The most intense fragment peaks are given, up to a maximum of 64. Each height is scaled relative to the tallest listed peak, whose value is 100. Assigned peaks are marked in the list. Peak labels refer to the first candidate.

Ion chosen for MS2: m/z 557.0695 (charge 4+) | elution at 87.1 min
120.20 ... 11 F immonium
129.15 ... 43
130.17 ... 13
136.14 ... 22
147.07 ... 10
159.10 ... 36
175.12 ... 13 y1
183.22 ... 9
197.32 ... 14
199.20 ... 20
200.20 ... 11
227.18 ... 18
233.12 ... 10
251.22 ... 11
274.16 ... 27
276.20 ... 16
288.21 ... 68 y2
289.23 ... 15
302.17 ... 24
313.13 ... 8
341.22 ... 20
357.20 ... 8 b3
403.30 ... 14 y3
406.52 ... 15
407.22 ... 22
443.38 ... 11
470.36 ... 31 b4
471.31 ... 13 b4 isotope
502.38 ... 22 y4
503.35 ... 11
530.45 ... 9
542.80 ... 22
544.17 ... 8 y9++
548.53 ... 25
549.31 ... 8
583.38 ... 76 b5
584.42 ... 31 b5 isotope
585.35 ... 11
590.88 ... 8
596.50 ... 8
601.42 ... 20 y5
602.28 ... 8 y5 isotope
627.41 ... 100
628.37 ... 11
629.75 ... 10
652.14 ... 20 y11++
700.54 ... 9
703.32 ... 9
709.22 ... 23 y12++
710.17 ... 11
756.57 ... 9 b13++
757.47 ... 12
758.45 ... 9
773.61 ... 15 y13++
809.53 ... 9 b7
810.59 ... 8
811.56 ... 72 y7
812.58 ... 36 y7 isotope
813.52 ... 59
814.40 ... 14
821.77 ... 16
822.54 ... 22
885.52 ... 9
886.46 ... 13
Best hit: KVELLPENSEFKPIVVDLR
Confidence in the match: confident, 99%
Alternative assignments: none
PTMs: none; Error: +1.0 ppm; Cleavage: one end was not made by the enzyme; Order not shown by the fragments: K1-E3, S9-E10, F11-K12

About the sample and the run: Cleaved with trypsin. Run on Orbitrap Fusion, fragmented with HCD. Fragment tolerance: 0.5 m/z.